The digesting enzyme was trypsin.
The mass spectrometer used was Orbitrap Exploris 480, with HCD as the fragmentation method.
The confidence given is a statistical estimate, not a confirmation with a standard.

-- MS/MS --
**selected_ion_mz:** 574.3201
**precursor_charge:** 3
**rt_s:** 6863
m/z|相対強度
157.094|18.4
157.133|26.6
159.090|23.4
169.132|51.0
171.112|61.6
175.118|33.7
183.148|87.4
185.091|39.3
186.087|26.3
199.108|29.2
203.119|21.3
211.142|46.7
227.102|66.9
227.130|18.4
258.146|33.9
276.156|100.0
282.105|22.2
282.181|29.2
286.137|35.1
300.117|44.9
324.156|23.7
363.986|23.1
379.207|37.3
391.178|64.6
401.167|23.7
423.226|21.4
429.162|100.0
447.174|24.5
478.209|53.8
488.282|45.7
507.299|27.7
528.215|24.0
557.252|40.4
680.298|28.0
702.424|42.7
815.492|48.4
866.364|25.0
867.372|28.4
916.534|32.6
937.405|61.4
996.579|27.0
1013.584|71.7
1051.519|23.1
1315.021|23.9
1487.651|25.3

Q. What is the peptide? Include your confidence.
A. AVDPEPVPTLTLEAIR
Estimated probability: 99%

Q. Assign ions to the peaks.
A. 1013.58 y9, 171.11 b2, 815.49 y7, 488.28 y4, 702.42 y6, 286.14 b3, 258.15 a3, 175.12 y1, 916.53 y8, 507.30 y9 2+, 996.58 y9-NH3, 324.16 internal-PEP

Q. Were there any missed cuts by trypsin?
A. Zero missed sites.

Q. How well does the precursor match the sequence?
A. The error is -1.3 ppm relative to the theoretical m/z of 574.3208.